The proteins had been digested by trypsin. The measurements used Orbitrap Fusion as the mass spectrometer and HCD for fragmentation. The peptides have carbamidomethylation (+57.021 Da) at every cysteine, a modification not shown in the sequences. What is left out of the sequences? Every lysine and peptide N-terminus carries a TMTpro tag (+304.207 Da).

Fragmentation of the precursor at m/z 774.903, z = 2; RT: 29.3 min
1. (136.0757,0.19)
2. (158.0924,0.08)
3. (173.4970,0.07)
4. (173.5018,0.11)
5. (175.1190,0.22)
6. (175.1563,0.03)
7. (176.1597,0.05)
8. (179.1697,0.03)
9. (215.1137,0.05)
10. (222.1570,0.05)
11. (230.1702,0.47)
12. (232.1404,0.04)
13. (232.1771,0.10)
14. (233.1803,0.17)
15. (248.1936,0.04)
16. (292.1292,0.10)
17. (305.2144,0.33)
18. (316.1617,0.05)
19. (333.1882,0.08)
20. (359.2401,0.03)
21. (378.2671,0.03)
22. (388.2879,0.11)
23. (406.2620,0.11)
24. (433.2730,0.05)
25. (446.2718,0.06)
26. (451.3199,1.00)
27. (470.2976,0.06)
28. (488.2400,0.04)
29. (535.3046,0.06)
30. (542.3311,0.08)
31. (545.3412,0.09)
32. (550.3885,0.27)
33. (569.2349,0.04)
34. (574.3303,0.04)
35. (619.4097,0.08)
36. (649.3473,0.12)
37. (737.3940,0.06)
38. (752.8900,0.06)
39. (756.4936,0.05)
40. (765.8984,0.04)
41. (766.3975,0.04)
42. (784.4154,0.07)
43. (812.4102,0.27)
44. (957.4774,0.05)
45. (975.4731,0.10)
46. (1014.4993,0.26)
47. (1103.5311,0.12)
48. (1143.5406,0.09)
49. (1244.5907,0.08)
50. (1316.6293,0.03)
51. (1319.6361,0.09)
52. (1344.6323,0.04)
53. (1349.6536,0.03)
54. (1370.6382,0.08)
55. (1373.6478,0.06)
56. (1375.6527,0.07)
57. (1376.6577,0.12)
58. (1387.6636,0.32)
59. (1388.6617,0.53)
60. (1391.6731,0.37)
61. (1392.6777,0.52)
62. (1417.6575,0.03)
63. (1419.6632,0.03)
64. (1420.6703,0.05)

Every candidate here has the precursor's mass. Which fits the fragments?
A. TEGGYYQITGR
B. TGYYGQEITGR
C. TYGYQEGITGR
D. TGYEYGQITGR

A
Totals of matched b and y ions: 15 for A, 7 for B, 7 for C and 9 for D.

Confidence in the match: 0.99
Assigned peaks: 305.2144 (whole tag); 812.4102 (b5); 1014.4993 (y9); 175.1190 (y1); 136.0757 (Imm-Y); 1103.5311 (b7); 649.3473 (b4); 406.2620 (b1); 975.4731 (b6); 1143.5406 (y10); 333.1882 (y3); 158.0924 (y1-17); 784.4154 (a5); 446.2718 (y4); 535.3046 (b2); 737.3940 (y6); 316.1617 (y3-17); 957.4774 (y8); 215.1137 (y2-17); 766.3975 (parent-18^2 13C); 574.3303 (y5); 232.1404 (y2); 765.8984 (parent-18^2); 378.2671 (a1)